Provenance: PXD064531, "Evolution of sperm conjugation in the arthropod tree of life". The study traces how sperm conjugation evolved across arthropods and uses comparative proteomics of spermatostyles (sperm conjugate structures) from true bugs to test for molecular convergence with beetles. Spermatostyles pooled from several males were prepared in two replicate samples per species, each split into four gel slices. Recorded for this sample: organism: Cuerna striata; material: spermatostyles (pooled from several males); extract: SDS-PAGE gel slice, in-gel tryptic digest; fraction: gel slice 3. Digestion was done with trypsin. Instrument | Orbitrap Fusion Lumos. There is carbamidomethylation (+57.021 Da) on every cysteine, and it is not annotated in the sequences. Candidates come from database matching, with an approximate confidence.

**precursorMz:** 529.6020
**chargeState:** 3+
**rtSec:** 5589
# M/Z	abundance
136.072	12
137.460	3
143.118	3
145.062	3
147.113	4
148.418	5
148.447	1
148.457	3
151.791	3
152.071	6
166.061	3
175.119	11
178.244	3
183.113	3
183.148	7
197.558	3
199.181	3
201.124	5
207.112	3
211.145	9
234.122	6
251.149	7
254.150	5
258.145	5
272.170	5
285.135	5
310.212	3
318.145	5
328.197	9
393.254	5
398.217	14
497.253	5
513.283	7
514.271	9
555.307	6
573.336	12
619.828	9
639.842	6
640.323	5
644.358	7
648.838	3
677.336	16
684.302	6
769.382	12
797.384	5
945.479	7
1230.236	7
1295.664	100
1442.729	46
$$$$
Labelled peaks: 145.062 = b2 | 175.119 = y1 | 272.170 = y2 | 497.253 = y4-NH3 | 514.271 = y4 | 619.828 = y10++ | 677.336 = y5 | 684.302 = b7 | 769.382 = a8 | 797.384 = b8 | 1295.664 = y11 | 1442.729 = y12
Best match: GSFGELALLYNQPR with a sodium ion in place of a proton (+21.982 Da) (unlocalised) (probable)
Neutral mass: 1585.784 Da